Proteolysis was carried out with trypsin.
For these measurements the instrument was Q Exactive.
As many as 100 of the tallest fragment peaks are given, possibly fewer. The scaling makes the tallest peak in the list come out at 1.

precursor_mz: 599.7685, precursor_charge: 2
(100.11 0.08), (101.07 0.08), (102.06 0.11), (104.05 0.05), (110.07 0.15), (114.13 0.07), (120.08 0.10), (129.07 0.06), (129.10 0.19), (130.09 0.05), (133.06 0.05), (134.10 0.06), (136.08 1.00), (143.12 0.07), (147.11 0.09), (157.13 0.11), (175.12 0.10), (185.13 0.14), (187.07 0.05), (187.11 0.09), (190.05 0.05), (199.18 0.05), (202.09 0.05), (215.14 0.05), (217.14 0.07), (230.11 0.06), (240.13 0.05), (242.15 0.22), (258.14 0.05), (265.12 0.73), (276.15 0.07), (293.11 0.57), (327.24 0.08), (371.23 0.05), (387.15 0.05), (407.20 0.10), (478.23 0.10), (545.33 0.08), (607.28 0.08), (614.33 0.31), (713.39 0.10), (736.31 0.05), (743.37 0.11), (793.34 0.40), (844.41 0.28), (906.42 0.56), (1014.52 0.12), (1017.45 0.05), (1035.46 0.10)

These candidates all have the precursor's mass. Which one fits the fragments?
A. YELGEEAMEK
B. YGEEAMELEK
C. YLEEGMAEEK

Answer: A
Matched b and y ions by option: 10 for A, 3 for B and 5 for C.

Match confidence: high
Annotated peaks: {"Imm-Y": 136.08, "a_2": 265.12, "b_2": 293.11, "y_8": 906.42, "y_7": 793.34, "y_1-H2O": 129.10, "Imm-E": 102.06, "y_3": 407.20, "y_4": 478.23, "y_9": 1035.46, "y_1": 147.11, "y_5": 607.28, "y_2": 276.15, "Imm-M": 104.05, "y_1-NH3": 130.09, "internal GE": 187.07, "y_2-H2O": 258.14, "internal GEEA": 387.15, "y_6": 736.31, "y_9-H2O": 1017.45}